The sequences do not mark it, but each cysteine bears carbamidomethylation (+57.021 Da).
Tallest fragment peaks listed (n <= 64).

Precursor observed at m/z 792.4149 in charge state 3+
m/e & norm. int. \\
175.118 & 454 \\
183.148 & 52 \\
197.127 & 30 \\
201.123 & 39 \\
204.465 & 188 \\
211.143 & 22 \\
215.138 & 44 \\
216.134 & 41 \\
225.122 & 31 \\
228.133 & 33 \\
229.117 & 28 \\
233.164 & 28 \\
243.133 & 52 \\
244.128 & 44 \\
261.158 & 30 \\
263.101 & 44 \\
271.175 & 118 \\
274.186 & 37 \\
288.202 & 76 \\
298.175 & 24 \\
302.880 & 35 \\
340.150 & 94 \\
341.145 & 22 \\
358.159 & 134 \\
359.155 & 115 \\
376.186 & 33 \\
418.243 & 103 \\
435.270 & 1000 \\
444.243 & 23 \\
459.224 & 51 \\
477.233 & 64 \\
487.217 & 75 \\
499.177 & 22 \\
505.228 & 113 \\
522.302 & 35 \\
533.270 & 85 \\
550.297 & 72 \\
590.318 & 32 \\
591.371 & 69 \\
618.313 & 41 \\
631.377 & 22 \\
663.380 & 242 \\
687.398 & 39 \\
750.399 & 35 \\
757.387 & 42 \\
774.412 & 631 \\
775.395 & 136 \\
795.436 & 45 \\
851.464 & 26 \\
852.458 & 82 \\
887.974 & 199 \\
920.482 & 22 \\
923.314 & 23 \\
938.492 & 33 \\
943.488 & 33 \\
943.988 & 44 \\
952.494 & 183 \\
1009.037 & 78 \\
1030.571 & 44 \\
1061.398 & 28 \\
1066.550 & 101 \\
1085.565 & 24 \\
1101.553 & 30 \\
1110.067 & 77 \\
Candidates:
- K(fo)SDLEANSEALIQEIDFLRR (high)
Backbone bonds with an ion: 10 of 19 | Residues the ladder does not order: S8-E9, A10-D16, F17-R19
Matched peaks: 175.118 y1 | 216.134 a2 | 244.128 b2 | 340.150 int(DLE-H2O) | 341.145 b3-H2O | 358.159 int(DLE) | 359.155 b3 | 376.186 int(IDF) | 505.228 int(EIDF) | 591.371 y4 | 687.398 y11^2 | 795.436 y13^2 | 852.458 y14^2 | 887.974 y15^2 | 943.488 y16-H2O^2 | 943.988 y16-NH3^2 | 952.494 y16^2 | 1009.037 y17^2 | 1066.550 y18^2 | 1101.553 y19-NH3^2 | 1110.067 y19^2

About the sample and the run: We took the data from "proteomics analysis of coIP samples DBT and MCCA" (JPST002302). The biological source of the sample is Mus musculus. Recorded for this sample: genotype: wild type; treatment: anti-MCCA antibody pull-down. The proteins had been digested by trypsin. Acquisition details: instrument Q Exactive, fragmentation HCD.